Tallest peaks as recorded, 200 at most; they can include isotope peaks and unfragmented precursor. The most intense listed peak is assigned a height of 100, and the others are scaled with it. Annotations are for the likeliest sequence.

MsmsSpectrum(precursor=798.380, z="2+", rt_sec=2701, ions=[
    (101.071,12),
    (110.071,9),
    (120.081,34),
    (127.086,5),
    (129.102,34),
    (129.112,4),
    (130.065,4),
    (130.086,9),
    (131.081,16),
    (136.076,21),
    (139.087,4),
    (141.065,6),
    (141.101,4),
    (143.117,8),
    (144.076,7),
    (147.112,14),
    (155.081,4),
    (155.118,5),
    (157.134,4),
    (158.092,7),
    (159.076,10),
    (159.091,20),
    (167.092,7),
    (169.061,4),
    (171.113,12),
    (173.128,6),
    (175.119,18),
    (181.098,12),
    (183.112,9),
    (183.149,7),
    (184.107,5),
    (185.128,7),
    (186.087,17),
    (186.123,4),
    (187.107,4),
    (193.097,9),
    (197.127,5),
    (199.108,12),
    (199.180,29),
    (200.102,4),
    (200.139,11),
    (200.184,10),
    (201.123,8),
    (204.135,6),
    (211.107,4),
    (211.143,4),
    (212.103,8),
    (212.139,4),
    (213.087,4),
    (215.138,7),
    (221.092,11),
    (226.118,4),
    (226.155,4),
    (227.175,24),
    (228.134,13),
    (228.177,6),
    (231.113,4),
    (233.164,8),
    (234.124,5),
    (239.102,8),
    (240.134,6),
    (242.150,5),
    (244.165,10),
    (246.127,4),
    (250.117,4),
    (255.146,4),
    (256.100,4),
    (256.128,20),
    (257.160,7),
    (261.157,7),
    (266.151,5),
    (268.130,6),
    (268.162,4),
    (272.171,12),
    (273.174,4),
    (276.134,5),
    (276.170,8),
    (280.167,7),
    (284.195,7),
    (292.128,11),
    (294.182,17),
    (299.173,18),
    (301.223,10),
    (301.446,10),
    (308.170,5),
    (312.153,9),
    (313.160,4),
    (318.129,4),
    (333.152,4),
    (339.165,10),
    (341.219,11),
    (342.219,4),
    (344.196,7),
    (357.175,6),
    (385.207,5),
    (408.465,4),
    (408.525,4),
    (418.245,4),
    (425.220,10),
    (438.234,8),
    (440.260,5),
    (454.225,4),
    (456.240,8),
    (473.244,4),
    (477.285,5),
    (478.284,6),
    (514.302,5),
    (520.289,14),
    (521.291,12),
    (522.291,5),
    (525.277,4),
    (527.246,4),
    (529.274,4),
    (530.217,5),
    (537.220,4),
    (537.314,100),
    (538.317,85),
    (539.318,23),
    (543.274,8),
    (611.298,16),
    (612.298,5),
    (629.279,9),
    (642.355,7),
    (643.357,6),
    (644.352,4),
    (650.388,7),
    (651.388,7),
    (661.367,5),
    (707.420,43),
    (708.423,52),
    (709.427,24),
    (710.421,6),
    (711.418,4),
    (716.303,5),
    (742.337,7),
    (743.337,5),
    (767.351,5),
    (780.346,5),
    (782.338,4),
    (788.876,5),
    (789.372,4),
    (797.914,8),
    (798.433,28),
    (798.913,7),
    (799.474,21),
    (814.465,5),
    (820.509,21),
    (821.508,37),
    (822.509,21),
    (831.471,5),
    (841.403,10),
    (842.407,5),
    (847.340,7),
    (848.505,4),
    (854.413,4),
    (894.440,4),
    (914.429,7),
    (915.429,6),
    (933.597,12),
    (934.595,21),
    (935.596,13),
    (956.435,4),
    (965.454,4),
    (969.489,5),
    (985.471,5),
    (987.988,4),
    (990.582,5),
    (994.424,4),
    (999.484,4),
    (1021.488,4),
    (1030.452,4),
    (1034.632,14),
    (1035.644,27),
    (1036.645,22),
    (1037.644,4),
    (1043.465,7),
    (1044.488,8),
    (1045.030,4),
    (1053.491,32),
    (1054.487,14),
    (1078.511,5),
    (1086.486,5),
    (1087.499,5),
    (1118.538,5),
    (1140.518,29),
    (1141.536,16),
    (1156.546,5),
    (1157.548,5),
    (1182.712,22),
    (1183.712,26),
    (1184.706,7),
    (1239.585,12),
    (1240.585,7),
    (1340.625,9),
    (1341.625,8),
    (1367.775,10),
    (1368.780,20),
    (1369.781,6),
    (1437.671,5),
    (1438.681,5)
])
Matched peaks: 147.112 y1; 294.182 y2; 425.220 y3; 611.298 y4; 742.337 y5; 841.403 y6; 956.435 y7; 1053.491 y8; 527.246 y8(2+); 1140.518 y9; 1239.585 y10; 1340.625 y11; 159.076 b1; 256.128 b2; 357.175 b3; 456.240 b4; 543.274 b5; 985.471 b9; 129.102 y1-18; 130.086 y1-17; 276.170 y2-18; 339.165 b3-18; 438.234 b4-18; 131.081 a1; 228.134 a2; 312.153 internal-PDV; 385.207 internal-PTVS; 120.081 immonium F; 159.091 immonium W; 313.160 internal-PDV iso1; 612.298 y4 iso1; 743.337 y5 iso1; 842.407 y6 iso1; 1054.487 y8 iso1; 1240.585 y10 iso1; 1341.625 y11 iso1
Putative peptide: [+57.0215]-TPTVSPDVMWMFK
Confidence in the match: 85%
Other candidates: none in contention
Mods: carbamidomethylation on the N-terminus
Matched intensity: 22%
Measured neutral mass: 1594.745 Da

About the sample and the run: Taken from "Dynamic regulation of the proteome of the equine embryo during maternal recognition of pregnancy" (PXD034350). The material is from Equus caballus. Proteolysis: trypsin. The mass spectrometer used was Q Exactive HF, with HCD as the fragmentation method.